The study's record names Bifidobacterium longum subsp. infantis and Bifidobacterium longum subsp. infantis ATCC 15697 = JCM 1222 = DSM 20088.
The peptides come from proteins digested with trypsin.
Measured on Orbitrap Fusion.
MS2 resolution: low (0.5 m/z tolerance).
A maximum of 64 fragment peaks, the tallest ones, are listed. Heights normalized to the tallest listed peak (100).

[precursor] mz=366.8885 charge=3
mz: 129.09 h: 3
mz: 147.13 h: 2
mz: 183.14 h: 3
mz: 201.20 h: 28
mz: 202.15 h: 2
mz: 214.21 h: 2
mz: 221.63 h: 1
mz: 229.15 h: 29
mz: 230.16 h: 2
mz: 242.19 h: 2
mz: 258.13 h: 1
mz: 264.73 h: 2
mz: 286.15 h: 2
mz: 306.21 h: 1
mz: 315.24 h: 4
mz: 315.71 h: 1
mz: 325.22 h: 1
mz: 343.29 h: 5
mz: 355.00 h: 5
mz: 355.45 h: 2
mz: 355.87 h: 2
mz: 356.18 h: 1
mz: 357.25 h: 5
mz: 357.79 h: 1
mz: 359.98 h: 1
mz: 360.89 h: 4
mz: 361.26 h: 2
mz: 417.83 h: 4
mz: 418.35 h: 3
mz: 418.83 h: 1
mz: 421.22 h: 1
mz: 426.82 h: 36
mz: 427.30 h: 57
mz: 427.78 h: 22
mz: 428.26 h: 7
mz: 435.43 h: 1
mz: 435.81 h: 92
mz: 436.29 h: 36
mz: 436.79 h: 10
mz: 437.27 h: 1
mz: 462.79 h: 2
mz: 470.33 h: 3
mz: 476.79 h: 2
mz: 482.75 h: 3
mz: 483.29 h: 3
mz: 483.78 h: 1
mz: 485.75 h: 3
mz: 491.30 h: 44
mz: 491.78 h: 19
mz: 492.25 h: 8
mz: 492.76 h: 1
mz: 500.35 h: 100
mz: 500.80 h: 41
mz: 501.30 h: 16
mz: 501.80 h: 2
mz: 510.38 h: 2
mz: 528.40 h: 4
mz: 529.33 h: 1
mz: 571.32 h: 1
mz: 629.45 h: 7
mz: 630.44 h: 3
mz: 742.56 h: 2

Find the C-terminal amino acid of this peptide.
K = lysine.

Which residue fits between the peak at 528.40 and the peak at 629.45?
A difference of 101.05 is observed; it matches threonine (T), residue mass 101.05.

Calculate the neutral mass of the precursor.
The m/z less the proton mass (1.00728), all multiplied by 3, is 1097.644 Da.

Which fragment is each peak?
- y3 +PVK, 343.29
- y5 +GK, 528.40
- y6 +T, 629.45
- y7 +I, 742.56
- y8^2 +Q, 435.81
- y9^2 +E, 500.35
- b2 +VE, 229.15
- b3 +Q, 357.25
- b4 +I, 470.33
- b8^2, 427.30
- y1-18, 129.09
- y9-18^2, 491.30
- b8-18^2, 418.35
- a2, 201.20
- y5 M+1, 529.33
- y6 M+1, 630.44

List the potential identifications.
{"VEQITGKPVK": "high, 99%"}

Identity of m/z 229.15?
At m/z 229.15 the ion is b2, which denotes the first 2 residues (VE), charge 1+.

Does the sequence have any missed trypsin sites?
No site was missed.

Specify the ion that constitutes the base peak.
The peak at m/z 500.35 is y9^2: the last 9 residues (EQITGKPVK), charge 2+.

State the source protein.
UDP-glucose 4-epimerase (Blon_2171, B7GN76, Bifidobacterium longum), residues 45 to 54.